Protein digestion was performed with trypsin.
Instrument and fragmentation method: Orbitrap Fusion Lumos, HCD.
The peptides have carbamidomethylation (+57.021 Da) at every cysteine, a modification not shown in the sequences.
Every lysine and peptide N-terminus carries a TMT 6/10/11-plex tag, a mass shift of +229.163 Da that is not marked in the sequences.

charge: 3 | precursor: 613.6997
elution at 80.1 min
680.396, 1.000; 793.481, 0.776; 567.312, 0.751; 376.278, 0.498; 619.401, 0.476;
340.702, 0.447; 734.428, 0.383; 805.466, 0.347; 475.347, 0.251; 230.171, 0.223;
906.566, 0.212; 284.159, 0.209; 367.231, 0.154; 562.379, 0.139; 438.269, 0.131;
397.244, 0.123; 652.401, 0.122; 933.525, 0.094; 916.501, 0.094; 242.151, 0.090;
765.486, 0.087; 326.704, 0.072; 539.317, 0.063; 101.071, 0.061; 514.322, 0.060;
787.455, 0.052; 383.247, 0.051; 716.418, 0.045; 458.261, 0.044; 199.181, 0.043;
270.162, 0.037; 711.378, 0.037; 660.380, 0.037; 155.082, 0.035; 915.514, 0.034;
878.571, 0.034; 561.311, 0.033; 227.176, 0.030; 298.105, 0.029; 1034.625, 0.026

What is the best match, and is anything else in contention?
#1 HAELLLQADGSVK (99%)

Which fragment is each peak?
680.396 -> b4; 793.481 -> b5; 567.312 -> b3; 376.278 -> y1; 619.401 -> y4; 340.702 -> b4^2+; 734.428 -> y5; 805.466 -> y6; 475.347 -> y2; 230.171 -> intact tag; 906.566 -> b6; 284.159 -> b3^2+; 367.231 -> b1; 562.379 -> y3; 438.269 -> b2; 397.244 -> b5^2+; 652.401 -> a4; 933.525 -> y7; 916.501 -> y7-17; 242.151 -> internal LQ; 765.486 -> a5; 539.317 -> a3; 101.071 -> Q immonium; 787.455 -> y6-18; 716.418 -> y5-18; 458.261 -> y7-18^2+; 199.181 -> internal LL-28; 915.514 -> y7-18; 878.571 -> a6; 227.176 -> internal LL; 1034.625 -> b7

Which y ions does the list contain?
y1, y2, y3, y4, y5, y6 and y7.